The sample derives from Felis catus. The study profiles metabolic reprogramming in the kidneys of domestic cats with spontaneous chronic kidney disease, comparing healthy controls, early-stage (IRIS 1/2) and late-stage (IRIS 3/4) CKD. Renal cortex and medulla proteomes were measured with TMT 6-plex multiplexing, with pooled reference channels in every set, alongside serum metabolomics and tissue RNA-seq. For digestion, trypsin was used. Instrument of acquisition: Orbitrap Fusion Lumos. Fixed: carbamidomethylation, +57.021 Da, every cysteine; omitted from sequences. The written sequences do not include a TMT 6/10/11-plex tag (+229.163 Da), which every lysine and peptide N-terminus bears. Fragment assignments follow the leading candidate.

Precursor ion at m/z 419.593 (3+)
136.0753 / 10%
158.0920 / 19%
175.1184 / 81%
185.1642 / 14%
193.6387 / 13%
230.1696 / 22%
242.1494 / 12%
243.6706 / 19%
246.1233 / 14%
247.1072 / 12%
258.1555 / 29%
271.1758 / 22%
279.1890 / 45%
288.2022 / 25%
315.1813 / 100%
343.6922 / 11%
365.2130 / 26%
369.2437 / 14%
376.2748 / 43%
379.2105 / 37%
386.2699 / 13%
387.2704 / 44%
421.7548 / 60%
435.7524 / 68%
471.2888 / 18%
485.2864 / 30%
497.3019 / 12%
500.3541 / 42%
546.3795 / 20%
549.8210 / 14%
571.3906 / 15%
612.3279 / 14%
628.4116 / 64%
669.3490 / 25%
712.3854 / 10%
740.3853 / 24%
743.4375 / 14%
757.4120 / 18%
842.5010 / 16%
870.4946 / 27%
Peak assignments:
175.12	y1 +R
288.20	y2 +L
387.27	y3 +V
500.35	y4 +L
571.39	y5 +A
628.41	y6 +G
743.44	y7 +D
386.27	b1 +R
193.64	b1++
315.18	b3++ +QD
343.69	b4++ +G
757.41	b5 +A
379.21	b5++
870.49	b6 +L
435.75	b6++
485.29	b7++ +V
158.09	y1-NH3
271.18	y2-NH3
497.30	b2-NH3
612.33	b3-NH3
669.35	b4-NH3
740.39	b5-NH3
842.50	a6
242.15	int. GAL
230.17	whole tag
Rank 1: RQDGALVLR
Estimated confidence: 99%
Runners-up: none close
Modifications: only the fixed ones | Formula: C51[13C]4H98N17[15N]O15 | Monoisotopic mass: 1255.7564 Da | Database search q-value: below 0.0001 | Organism: Felis catus | Measured neutral mass: 1255.757 Da